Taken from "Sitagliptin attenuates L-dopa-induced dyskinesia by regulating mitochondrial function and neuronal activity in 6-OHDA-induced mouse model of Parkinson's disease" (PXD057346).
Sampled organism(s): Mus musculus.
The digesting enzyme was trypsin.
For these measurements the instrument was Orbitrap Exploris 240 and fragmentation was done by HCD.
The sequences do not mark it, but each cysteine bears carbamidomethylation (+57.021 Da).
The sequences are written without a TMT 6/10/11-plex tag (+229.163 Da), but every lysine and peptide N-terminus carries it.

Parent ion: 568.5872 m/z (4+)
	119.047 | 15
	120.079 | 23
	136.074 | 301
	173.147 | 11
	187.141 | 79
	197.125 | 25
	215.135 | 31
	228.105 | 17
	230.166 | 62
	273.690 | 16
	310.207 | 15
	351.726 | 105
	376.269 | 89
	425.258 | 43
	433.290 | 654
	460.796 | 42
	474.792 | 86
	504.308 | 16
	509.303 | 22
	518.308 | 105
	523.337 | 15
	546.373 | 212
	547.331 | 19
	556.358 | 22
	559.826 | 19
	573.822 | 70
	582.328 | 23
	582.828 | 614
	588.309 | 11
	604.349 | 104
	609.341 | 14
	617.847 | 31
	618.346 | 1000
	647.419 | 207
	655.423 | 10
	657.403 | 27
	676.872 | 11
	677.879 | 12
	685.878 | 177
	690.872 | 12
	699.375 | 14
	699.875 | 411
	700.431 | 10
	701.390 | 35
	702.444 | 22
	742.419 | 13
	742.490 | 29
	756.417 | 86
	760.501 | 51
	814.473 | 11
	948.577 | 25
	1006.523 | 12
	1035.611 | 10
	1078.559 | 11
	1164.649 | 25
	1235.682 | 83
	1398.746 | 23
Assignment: KDFVSEAYLLTLGK
How sure: tentative, 60%
Next best: KDFVSEAYLITLGK (doubtful, 35%)
Observed mass: 2270.320 Da
Marked peaks, taking the likeliest candidate: 618.35 b7^2+; 433.29 y2; 582.83 b6^2+; 699.88 b8^2+; 136.07 Y immonium; 546.37 y3; 647.42 y4; 351.73 b2^2+; 518.31 b5^2+; 376.27 y1; 756.42 b9^2+; 474.79 b4^2+; 1235.68 b7; 187.14 int LT-CO; 573.82 b6-H2O^2+; 230.17 whole tag; 760.50 y5; 425.26 b3^2+; 215.14 int LT; 742.49 y5-H2O; 1164.65 b6; 197.13 int LT-H2O; 948.58 b4; 1398.75 b8; 120.08 F immonium; 509.30 b5-H2O^2+; 702.44 b2; 273.69 y3^2+; 609.34 b7-H2O^2+; 690.87 b8-H2O^2+; 1035.61 b5